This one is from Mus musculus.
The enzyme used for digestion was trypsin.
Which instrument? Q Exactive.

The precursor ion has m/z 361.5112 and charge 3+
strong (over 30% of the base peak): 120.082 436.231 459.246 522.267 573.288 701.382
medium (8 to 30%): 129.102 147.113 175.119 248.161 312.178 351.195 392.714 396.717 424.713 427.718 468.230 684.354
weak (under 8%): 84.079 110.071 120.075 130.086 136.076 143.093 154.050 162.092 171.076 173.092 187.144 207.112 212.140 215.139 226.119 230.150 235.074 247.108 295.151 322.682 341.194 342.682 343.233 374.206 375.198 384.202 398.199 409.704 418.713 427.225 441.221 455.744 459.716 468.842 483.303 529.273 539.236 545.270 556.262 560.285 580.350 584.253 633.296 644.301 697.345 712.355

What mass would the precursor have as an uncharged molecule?
A neutral mass of 1081.512 Da follows from (m/z − 1.00728) × 3.

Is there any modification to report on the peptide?
Yes, as follows: oxidation on M3.

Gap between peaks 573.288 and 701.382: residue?
Difference 128.094, in line with lysine (K) (residue mass 128.095).

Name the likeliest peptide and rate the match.
  FSM[+15.9949]KNFHR, 99%

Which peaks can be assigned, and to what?
110.071	immonium H
120.082	immonium F
175.119	y1
207.112	a2
235.074	int SM[+15.9949]
247.108	b4-NH3²⁺
295.151	y2-NH3
312.178	y2
342.682	y5-NH3²⁺
351.195	y5²⁺
392.714	y6-CH4SO²⁺
424.713	y6²⁺
436.231	y7-CH4SO²⁺
459.246	y3
459.716	y7-NH3²⁺
468.230	y7²⁺
556.262	y4-NH3
560.285	b5-CH4SO
573.288	y4
684.354	y5-NH3
701.382	y5

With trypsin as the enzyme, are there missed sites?
Missed sites: 1, after K4.